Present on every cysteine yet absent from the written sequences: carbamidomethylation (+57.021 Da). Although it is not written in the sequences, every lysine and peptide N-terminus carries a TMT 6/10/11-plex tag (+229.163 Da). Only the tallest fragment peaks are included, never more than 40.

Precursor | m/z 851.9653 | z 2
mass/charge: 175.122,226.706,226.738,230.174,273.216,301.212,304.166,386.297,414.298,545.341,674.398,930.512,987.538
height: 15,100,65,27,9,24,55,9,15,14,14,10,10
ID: AIMEQQGVVVDER
Estimated probability: 0.99
PTMs: only the fixed ones; Elemental formula: C69[13C]4H124N19[15N]O24S; Calculated monoisotopic mass: 1701.8923 Da; Mass error: +14.0 ppm; Intensity explained: 51%; Cleavages seen: 7 of 12; Observed mass: 1701.916 Da
Labelled peaks: y1 at 175.122, cleaved tag at 230.174, a1 at 273.216, b1 at 301.212, y2 at 304.166, a2 at 386.297, b2 at 414.298, b3 at 545.341, b6 at 930.512, b7 at 987.538

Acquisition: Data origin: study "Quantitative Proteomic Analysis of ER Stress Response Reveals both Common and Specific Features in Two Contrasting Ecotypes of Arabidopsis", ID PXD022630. Taxon: Arabidopsis thaliana. Conditions of this sample: material: whole seedlings. The proteins underwent trypsin digestion. Instrument and fragmentation method: Q Exactive, HCD.